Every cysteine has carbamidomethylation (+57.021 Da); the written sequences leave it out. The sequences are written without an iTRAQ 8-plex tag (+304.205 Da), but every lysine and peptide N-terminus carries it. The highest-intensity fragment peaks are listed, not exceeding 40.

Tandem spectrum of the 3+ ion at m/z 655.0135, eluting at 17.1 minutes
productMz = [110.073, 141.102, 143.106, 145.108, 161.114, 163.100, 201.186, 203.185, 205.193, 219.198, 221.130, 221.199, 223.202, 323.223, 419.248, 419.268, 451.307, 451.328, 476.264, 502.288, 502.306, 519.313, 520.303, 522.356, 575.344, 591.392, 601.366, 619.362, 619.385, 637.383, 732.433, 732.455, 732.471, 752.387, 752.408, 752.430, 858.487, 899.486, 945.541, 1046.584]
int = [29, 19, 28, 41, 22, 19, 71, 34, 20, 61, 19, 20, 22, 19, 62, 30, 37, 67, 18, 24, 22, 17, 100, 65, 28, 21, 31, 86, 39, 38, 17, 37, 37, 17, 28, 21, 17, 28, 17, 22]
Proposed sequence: NTVLSGSTFDDAK - 0.99
Formula: C71[13C]14H139N21[15N]2O29 | Error: -16.9 ppm | Order not shown by the fragments: N1-T2, V3-L4, S5-T8, A12-K13
Assignments: b2-H2O (502.288) | b2 (520.303) | y2 (522.356) | b3-H2O (601.366) | y3 (637.383) | b4 (732.455) | y4 (752.408) | y5 (899.486) | b7-H2O (945.541) | b8-H2O (1046.584)

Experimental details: The sample was sourced from Arachis hypogaea. Experimental condition: run type: fraction series; material: shell; extract: high-pH reversed-phase peptide fraction; itraq channels: mixed treatment conditions. Proteins were cut into peptides with trypsin. The measurements were made on TripleTOF 5600.